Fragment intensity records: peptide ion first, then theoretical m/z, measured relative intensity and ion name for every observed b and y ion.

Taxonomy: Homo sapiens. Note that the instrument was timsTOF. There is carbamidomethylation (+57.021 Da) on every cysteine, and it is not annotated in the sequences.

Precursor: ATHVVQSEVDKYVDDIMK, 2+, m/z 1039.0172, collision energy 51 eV
mass_to_charge 278.15 abundance 779 id y2
mass_to_charge 310.15 abundance 719 id b3
mass_to_charge 391.24 abundance 938 id y3
mass_to_charge 409.22 abundance 658 id b4
mass_to_charge 506.26 abundance 792 id y4
mass_to_charge 621.29 abundance 779 id y5
mass_to_charge 636.35 abundance 999 id b6
mass_to_charge 720.36 abundance 353 id y6
mass_to_charge 723.38 abundance 743 id b7
mass_to_charge 951.49 abundance 634 id b9
mass_to_charge 1126.54 abundance 110 id y9

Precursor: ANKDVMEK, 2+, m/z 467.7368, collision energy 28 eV
mass_to_charge 276.16 abundance 828 id y2
mass_to_charge 314.18 abundance 792 id b3
mass_to_charge 407.20 abundance 707 id y3
mass_to_charge 429.21 abundance 585 id b4
mass_to_charge 506.26 abundance 877 id y4
mass_to_charge 528.28 abundance 938 id b5
mass_to_charge 621.29 abundance 999 id y5
mass_to_charge 659.32 abundance 512 id b6
mass_to_charge 749.39 abundance 779 id y6
mass_to_charge 863.43 abundance 280 id y7

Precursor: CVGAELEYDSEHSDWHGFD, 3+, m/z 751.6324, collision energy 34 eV
mass_to_charge 260.11 abundance 814 id b2
mass_to_charge 317.13 abundance 567 id b3
mass_to_charge 338.13 abundance 303 id y3
mass_to_charge 388.16 abundance 769 id b4
mass_to_charge 475.19 abundance 365 id y4
mass_to_charge 500.70 abundance 393 id y8++
mass_to_charge 517.21 abundance 584 id b5
mass_to_charge 630.29 abundance 152 id b6
mass_to_charge 661.27 abundance 286 id y5
mass_to_charge 666.25 abundance 500 id y11++
mass_to_charge 747.78 abundance 550 id y12++
mass_to_charge 759.33 abundance 303 id b7
mass_to_charge 776.30 abundance 174 id y6
mass_to_charge 796.81 abundance 539 id b14++
mass_to_charge 812.30 abundance 399 id y13++
mass_to_charge 863.33 abundance 522 id y7
mass_to_charge 868.84 abundance 432 id y14++
mass_to_charge 933.37 abundance 898 id y15++
mass_to_charge 968.88 abundance 174 id y16++
mass_to_charge 986.89 abundance 365 id b17++
mass_to_charge 997.40 abundance 999 id y17++
mass_to_charge 1000.39 abundance 286 id y8
mass_to_charge 1037.42 abundance 56 id b9
mass_to_charge 1046.93 abundance 112 id y18++
mass_to_charge 1129.43 abundance 258 id y9
mass_to_charge 1253.50 abundance 208 id b11
mass_to_charge 1331.49 abundance 135 id y11
mass_to_charge 1477.59 abundance 51 id b13

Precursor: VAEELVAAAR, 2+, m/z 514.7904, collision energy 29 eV
mass_to_charge 300.16 abundance 565 id b3
mass_to_charge 317.19 abundance 135 id y3
mass_to_charge 388.23 abundance 941 id y4
mass_to_charge 429.20 abundance 385 id b4
mass_to_charge 487.30 abundance 626 id y5
mass_to_charge 542.28 abundance 242 id b5
mass_to_charge 600.38 abundance 553 id y6
mass_to_charge 729.43 abundance 999 id y7
mass_to_charge 858.47 abundance 590 id y8
mass_to_charge 929.51 abundance 389 id y9

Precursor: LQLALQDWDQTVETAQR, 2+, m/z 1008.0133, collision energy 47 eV
mass_to_charge 242.15 abundance 640 id b2
mass_to_charge 303.18 abundance 180 id y2
mass_to_charge 355.23 abundance 562 id b3
mass_to_charge 374.21 abundance 999 id y3
mass_to_charge 426.27 abundance 367 id b4
mass_to_charge 475.26 abundance 382 id y4
mass_to_charge 604.30 abundance 913 id y5
mass_to_charge 932.48 abundance 554 id y8
mass_to_charge 1083.55 abundance 156 id b9
mass_to_charge 1348.61 abundance 398 id y11

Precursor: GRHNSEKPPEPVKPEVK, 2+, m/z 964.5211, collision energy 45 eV
mass_to_charge 472.28 abundance 999 id y4
mass_to_charge 600.37 abundance 250 id y5
mass_to_charge 681.31 abundance 556 id b6
mass_to_charge 796.49 abundance 704 id y7
mass_to_charge 809.40 abundance 500 id b7
mass_to_charge 1119.64 abundance 114 id y10

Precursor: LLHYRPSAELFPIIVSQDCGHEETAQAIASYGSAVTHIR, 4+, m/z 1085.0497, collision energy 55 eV
mass_to_charge 288.20 abundance 593 id y2
mass_to_charge 313.19 abundance 666 id y5++
mass_to_charge 364.23 abundance 999 id b3
mass_to_charge 420.74 abundance 837 id y8++
mass_to_charge 526.31 abundance 577 id y4
mass_to_charge 527.30 abundance 625 id b4
mass_to_charge 545.79 abundance 788 id y10++
mass_to_charge 581.30 abundance 593 id y11++
mass_to_charge 590.83 abundance 641 id b10++
mass_to_charge 625.38 abundance 317 id y5
mass_to_charge 664.36 abundance 812 id b11++
mass_to_charge 683.40 abundance 179 id b5
mass_to_charge 696.42 abundance 406 id y6
mass_to_charge 712.89 abundance 398 id b12++
mass_to_charge 783.45 abundance 569 id y7
mass_to_charge 840.47 abundance 950 id y8
mass_to_charge 1003.53 abundance 292 id y9
mass_to_charge 1090.56 abundance 609 id y10
mass_to_charge 1161.60 abundance 739 id y11
mass_to_charge 1180.65 abundance 455 id b10
mass_to_charge 1274.69 abundance 447 id y12
mass_to_charge 1327.72 abundance 146 id b11

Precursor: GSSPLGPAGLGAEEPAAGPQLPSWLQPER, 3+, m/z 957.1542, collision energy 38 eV
mass_to_charge 329.15 abundance 280 id b4
mass_to_charge 401.21 abundance 510 id y3
mass_to_charge 442.23 abundance 335 id b5
mass_to_charge 506.76 abundance 734 id y8++
mass_to_charge 529.27 abundance 601 id y4
mass_to_charge 563.31 abundance 573 id y9++
mass_to_charge 642.36 abundance 999 id y5
mass_to_charge 667.34 abundance 265 id b8
mass_to_charge 775.41 abundance 719 id y14++
mass_to_charge 837.45 abundance 405 id b10
mass_to_charge 894.47 abundance 238 id b11
mass_to_charge 915.47 abundance 70 id y7
mass_to_charge 1012.52 abundance 63 id y8
mass_to_charge 1186.11 abundance 168 id y23++
mass_to_charge 1223.59 abundance 391 id b14
mass_to_charge 1391.68 abundance 328 id b16

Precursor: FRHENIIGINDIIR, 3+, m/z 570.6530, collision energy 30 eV
mass_to_charge 342.66 abundance 779 id b5++
mass_to_charge 399.21 abundance 466 id b6++
mass_to_charge 401.29 abundance 350 id y3
mass_to_charge 441.24 abundance 34 id b3
mass_to_charge 457.28 abundance 231 id y8++
mass_to_charge 516.31 abundance 324 id y4
mass_to_charge 570.28 abundance 257 id b4
mass_to_charge 630.36 abundance 399 id y5
mass_to_charge 655.34 abundance 246 id b11++
mass_to_charge 684.32 abundance 209 id b5
mass_to_charge 743.44 abundance 242 id y6
mass_to_charge 797.41 abundance 515 id b6
mass_to_charge 800.46 abundance 999 id y7
mass_to_charge 910.49 abundance 82 id b7
mass_to_charge 913.55 abundance 556 id y8
mass_to_charge 967.51 abundance 82 id b8
mass_to_charge 1026.63 abundance 93 id y9

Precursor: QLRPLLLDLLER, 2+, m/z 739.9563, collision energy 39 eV
mass_to_charge 398.25 abundance 807 id b3
mass_to_charge 530.33 abundance 676 id y4
mass_to_charge 645.36 abundance 323 id y5
mass_to_charge 721.47 abundance 484 id b6
mass_to_charge 758.44 abundance 767 id y6
mass_to_charge 834.56 abundance 182 id b7
mass_to_charge 871.52 abundance 504 id y7
mass_to_charge 949.58 abundance 999 id b8
mass_to_charge 1062.67 abundance 726 id b9
mass_to_charge 1081.66 abundance 222 id y9
mass_to_charge 1175.75 abundance 474 id b10

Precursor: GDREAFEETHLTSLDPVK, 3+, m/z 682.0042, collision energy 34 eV
mass_to_charge 343.23 abundance 650 id y3
mass_to_charge 458.20 abundance 208 id b4
mass_to_charge 458.26 abundance 190 id y4
mass_to_charge 529.24 abundance 300 id b5
mass_to_charge 555.81 abundance 680 id y10++
mass_to_charge 586.75 abundance 748 id b10++
mass_to_charge 643.29 abundance 411 id b11++
mass_to_charge 676.30 abundance 693 id b6
mass_to_charge 693.82 abundance 699 id b12++
mass_to_charge 737.33 abundance 257 id b13++
mass_to_charge 758.39 abundance 539 id y13++
mass_to_charge 759.42 abundance 588 id y7
mass_to_charge 793.88 abundance 423 id b14++
mass_to_charge 805.35 abundance 466 id b7
mass_to_charge 851.39 abundance 999 id b15++
mass_to_charge 872.51 abundance 116 id y8
mass_to_charge 899.92 abundance 558 id b16++
mass_to_charge 934.39 abundance 411 id b8
mass_to_charge 1035.44 abundance 558 id b9

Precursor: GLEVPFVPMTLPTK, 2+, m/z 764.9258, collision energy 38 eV
mass_to_charge 300.16 abundance 999 id b3
mass_to_charge 399.22 abundance 542 id b4
mass_to_charge 742.41 abundance 287 id b7
mass_to_charge 787.44 abundance 335 id y7
mass_to_charge 886.51 abundance 133 id y8
mass_to_charge 1033.58 abundance 414 id y9
mass_to_charge 1071.55 abundance 170 id b10
mass_to_charge 1130.63 abundance 138 id y10
mass_to_charge 1229.70 abundance 308 id y11